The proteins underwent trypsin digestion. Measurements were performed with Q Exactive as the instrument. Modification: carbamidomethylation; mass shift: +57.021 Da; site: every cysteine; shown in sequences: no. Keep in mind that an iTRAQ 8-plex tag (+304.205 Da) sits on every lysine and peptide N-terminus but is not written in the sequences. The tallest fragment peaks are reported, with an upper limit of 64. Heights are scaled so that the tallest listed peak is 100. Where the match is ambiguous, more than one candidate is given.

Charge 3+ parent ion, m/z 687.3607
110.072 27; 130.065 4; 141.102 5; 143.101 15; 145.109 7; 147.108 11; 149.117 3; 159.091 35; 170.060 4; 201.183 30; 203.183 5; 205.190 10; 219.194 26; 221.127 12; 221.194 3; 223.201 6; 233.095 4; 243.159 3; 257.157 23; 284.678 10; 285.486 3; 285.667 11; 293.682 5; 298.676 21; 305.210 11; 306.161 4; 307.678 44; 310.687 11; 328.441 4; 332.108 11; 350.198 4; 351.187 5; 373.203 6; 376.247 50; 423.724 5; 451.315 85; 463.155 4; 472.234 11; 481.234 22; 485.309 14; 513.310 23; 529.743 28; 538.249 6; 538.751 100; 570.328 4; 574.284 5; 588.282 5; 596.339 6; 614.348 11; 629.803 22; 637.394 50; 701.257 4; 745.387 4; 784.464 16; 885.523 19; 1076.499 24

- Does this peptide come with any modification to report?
  The answer is no.

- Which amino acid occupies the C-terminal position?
  Residue: lysine (K).

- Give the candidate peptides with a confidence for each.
  AHTMTDDVTFWK, very strong

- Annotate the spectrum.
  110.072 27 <imm H>; 130.065 4 <?>; 141.102 5 <?>; 143.101 15 <?>; 145.109 7 <?>; 147.108 11 <?>; 149.117 3 <?>; 159.091 35 <imm W>; 170.060 4 <?>; 201.183 30 <?>; 203.183 5 <?>; 205.190 10 <?>; 219.194 26 <?>; 221.127 12 <?>; 221.194 3 <?>; 223.201 6 <?>; 233.095 4 <internal TM>; 243.159 3 <?>; 257.157 23 <b2^2>; 284.678 10 <?>; 285.486 3 <?>; 285.667 11 <?>; 293.682 5 <?>; 298.676 21 <b3-H2O^2>; 305.210 11 <tag ion>; 306.161 4 <?>; 307.678 44 <b3^2>; 310.687 11 <y2-NH3^2>; 328.441 4 <?>; 332.108 11 <internal TDD>; 350.198 4 <?>; 351.187 5 <?>; 373.203 6 <b4^2>; 376.247 50 <b1>; 423.724 5 <b5^2>; 451.315 85 <y1>; 463.155 4 <?>; 472.234 11 <b6-H2O^2>; 481.234 22 <b6^2>; 485.309 14 <a2>; 513.310 23 <b2>; 529.743 28 <b7-H2O^2>; 538.249 6 <?>; 538.751 100 <b7^2>; 570.328 4 <?>; 574.284 5 <?>; 588.282 5 <b8^2>; 596.339 6 <b3-H2O>; 614.348 11 <b3>; 629.803 22 <b9-H2O^2>; 637.394 50 <y2>; 701.257 4 <?>; 745.387 4 <b4>; 784.464 16 <y3>; 885.523 19 <y4>; 1076.499 24 <b7>